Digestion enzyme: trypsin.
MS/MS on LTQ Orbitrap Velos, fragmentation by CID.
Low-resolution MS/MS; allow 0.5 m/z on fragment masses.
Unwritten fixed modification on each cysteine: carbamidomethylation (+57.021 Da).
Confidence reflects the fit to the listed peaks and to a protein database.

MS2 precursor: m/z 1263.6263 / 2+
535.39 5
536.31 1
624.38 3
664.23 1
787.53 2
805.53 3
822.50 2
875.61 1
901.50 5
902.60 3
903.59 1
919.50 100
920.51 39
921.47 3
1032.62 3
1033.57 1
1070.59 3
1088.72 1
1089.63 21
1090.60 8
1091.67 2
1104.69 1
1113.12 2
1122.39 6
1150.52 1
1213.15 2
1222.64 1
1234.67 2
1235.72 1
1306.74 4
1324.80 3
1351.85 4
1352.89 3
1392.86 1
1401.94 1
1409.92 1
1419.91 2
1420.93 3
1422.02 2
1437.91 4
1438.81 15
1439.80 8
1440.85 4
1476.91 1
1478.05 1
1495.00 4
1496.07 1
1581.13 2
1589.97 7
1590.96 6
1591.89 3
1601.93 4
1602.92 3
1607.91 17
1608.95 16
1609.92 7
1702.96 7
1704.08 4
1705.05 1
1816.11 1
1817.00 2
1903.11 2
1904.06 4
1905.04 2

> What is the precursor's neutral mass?
By the relation M = (m/z − 1.00728) × 2, M is 2525.238 Da.

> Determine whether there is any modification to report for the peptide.
No reportable modification.

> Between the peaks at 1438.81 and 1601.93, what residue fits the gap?
The peaks are 163.12 apart, matching tyrosine (Y) with residue mass 163.06.

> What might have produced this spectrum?
* IGLPQDSLTYSVYGIPGTESGESR | 99%

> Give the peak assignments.
535.39 [y(5)], 822.50 [y(8) +GTE], 919.50 [y(9) +P], 1032.62 [y(10) +I], 1089.63 [y(11) +G], 1351.85 [y(13) +VY], 1438.81 [y(14) +S], 1601.93 [y(15) +Y], 1702.96 [y(16) +T], 1903.11 [y(18) +SL], 1122.39 [y(21)^2 +PQD], 624.38 [b(6)], 1088.72 [b(10)], 1437.91 [b(13) +SVY], 1495.00 [b(14) +G], 1607.91 [b(15) +I], 805.53 [y(8)-17], 901.50 [y(9)-18], 1234.67 [y(12)-18], 1070.59 [b(10)-18], 1419.91 [b(13)-18], 1476.91 [b(14)-18], 1589.97 [b(15)-18], 536.31 [y(5) isotope], 920.51 [y(9) isotope], 1033.57 [y(10) isotope], 1090.60 [y(11) isotope], 1352.89 [y(13) isotope], 1439.80 [y(14) isotope], 1478.05 [b(14)-18 isotope], 1496.07 [b(14) isotope], 1602.92 [y(15) isotope], 1608.95 [b(15) isotope], 1704.08 [y(16) isotope]

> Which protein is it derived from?
D-ribose-binding protein mutant (mhp145, Q601Q6, Mesomycoplasma hyopneumoniae), residues 165 to 188.

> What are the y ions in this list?
y5, y8, y9, y10, y11, y13, y14, y15, y16, y18 and y21.